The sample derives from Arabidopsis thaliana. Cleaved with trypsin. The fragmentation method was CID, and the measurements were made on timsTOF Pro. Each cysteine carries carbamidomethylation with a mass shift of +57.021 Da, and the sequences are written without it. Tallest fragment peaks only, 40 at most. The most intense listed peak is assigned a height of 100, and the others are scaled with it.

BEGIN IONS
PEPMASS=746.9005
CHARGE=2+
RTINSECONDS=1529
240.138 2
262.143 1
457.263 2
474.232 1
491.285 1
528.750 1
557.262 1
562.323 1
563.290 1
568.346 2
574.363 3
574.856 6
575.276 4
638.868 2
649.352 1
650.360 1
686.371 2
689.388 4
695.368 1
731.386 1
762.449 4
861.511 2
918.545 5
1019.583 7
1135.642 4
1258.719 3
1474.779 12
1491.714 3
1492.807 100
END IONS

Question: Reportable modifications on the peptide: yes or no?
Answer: Negative.

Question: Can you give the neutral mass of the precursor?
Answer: M = (m/z − 1.00728) × 2 = 1491.786 Da.

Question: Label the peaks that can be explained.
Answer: 491.285 = y5, 557.262 = b5-H2O, 562.323 = y6, 575.276 = b5, 638.868 = y13²⁺, 649.352 = y7, 689.388 = y14²⁺, 762.449 = y8, 861.511 = y9, 918.545 = y10, 1019.583 = y11, 1258.719 = y13-H2O, 1492.807 = precursor

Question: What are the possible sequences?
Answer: DTEKTGVLSAASSVK
Estimated confidence: very strong

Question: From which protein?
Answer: Proline--tRNA ligase, chloroplastic/mitochondrial (OVA6, Q9FYR6), residues 358 to 372 (other genes whose proteins hold it: 1).

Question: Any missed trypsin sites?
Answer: 1, on the C-terminal side of K4.

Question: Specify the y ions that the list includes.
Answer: y5, y6, y7, y8, y9, y10, y11, y13 and y14.